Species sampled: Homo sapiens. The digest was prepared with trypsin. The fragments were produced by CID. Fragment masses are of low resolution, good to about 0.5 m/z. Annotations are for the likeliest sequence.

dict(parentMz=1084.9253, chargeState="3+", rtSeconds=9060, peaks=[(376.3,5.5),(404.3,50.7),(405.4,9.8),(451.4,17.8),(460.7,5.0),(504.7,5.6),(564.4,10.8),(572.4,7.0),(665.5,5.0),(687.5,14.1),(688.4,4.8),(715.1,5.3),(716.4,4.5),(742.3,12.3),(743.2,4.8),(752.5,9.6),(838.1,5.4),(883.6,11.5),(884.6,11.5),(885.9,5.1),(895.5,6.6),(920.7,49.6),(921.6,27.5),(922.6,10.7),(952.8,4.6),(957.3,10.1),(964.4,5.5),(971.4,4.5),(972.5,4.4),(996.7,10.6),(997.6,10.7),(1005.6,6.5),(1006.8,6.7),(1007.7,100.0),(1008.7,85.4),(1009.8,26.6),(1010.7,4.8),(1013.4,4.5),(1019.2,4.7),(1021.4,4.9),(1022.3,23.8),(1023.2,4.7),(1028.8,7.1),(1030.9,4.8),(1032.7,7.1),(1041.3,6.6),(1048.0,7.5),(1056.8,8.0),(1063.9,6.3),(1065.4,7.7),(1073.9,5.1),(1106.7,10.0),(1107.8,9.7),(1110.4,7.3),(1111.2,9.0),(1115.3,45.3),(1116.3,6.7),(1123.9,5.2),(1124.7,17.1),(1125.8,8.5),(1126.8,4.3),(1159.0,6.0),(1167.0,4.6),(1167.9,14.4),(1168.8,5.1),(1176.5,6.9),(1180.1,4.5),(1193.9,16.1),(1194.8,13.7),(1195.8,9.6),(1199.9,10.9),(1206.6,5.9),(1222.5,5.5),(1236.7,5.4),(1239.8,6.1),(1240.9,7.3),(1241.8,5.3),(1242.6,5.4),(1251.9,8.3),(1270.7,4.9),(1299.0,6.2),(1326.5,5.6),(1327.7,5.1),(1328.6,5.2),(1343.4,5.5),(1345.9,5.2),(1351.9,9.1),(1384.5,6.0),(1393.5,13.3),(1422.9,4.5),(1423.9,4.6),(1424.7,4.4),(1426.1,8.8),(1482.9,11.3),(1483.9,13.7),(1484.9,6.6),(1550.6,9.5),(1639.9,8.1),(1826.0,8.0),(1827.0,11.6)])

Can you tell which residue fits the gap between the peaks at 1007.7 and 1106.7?
Gap 99.0: valine (V), residue mass 99.1.

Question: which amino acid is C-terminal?
K = lysine.

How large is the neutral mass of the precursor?
M = (m/z − 1.00728) × 3 = 3251.754 Da.

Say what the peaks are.
451.4 y1 +K(+304.21); 564.4 y2 +L; 665.5 y3 +T; 752.5 y4 +S; 920.7 y6 +PA; 1007.7 y7 +S; 1106.7 y8 +V; 1193.9 y9 +S; 404.3 b1 +(+304.21)-V; 572.4 b3 +PA; 687.5 b4 +D; 883.6 b6 +PV; 996.7 b7 +L; 1124.7 b8 +Q; 1239.8 b9 +D; 1482.9 b12 +SGV; 1826.0 b15 +DLD; 957.3 b16++ +S; 405.4 b1 isotope; 688.4 b4 isotope; 921.6 y6 isotope; 1125.8 b8 isotope; 1194.8 y9 isotope

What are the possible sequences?
(+304.21)-VPADPVLQDSGVDLDSFSVSPASTLK(+304.21)
Confidence: secure, 99%

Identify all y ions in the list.
y1, y2, y3, y4, y6, y7, y8 and y9.

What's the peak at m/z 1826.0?
The m/z 1826.0 peak is b15, meaning the first 15 residues (VPADPVLQDSGVDLD), charge 1+.